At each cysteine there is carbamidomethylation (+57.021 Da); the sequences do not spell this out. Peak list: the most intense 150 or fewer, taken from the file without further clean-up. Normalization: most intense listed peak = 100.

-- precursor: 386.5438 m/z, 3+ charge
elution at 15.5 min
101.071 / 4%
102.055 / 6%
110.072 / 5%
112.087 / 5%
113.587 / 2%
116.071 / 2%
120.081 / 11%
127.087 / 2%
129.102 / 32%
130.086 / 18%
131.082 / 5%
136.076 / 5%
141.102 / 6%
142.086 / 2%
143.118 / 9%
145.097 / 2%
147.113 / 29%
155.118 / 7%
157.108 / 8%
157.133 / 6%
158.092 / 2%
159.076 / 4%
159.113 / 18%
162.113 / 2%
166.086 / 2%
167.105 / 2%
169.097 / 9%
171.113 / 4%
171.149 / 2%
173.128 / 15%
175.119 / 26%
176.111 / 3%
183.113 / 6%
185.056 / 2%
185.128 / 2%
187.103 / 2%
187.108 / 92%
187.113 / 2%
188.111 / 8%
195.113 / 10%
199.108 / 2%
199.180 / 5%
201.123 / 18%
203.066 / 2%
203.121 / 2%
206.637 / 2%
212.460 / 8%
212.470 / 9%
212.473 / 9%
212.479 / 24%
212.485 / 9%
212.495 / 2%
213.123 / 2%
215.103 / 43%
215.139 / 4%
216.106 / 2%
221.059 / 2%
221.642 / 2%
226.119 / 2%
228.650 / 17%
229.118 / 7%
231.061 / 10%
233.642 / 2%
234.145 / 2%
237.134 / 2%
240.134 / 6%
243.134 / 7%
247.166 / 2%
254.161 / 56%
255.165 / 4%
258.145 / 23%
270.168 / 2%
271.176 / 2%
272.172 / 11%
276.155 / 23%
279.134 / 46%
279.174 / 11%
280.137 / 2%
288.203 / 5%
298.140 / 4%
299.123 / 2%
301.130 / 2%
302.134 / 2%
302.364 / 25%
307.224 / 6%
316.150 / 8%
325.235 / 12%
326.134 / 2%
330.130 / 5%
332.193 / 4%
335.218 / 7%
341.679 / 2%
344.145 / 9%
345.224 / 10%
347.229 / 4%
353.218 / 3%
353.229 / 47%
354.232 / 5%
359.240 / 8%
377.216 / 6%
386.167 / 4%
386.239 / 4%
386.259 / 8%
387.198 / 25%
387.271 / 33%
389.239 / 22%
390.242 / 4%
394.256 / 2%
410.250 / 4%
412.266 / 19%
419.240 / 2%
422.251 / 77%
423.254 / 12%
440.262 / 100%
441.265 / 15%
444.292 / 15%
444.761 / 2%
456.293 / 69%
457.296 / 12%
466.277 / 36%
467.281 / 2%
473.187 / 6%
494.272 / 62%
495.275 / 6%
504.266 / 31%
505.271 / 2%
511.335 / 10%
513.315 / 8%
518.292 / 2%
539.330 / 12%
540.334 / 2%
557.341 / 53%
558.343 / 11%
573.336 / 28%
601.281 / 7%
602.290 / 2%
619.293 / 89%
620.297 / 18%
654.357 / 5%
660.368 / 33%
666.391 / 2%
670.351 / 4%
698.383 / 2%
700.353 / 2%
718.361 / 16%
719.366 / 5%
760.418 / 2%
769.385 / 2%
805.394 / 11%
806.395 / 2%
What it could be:
#1 RPVSVDDLEK (prob. 99%)
Chemical formula: C49H84N14O18
Precursor error: +0.7 ppm
Protein: Transcriptional repressor NrdR (nrdR, Q5ZXK5)
Location: 77-86
Observed mass: 1156.610 Da
Fragment annotation: 147.113 y1, 276.155 y2, 389.239 y3, 504.266 y4, 619.293 y5, 718.361 y6, 805.394 y7, 254.161 b2, 353.229 b3, 440.262 b4, 539.330 b5, 270.168 b5++, 654.357 b6, 769.385 b7, 129.102 y1-H2O, 130.086 y1-NH3, 258.145 y2-H2O, 601.281 y5-H2O, 700.353 y6-H2O, 237.134 b2-NH3, 335.218 b3-H2O, 422.251 b4-H2O, 325.235 a3, 412.266 a4, 511.335 a5, 302.134 int SVD, 330.130 int VDD, 344.145 int DDL, 473.187 int DDLE, 102.055 imm E, 112.087 imm R-NH3, 255.165 b2 M+1, 354.232 b3 M+1, 390.242 y3 M+1, 423.254 b4-H2O M+1, 441.265 b4 M+1, 505.271 y4 M+1, 540.334 b5 M+1, 602.290 y5-H2O M+1, 620.297 y5 M+1, 719.366 y6 M+1, 806.395 y7 M+1

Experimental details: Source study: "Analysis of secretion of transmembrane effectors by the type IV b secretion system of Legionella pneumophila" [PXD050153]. The sample analysed here came from Legionella pneumophila. Proteins were subjected to digestion with trypsin. Instrument: Q Exactive; fragmentation: HCD.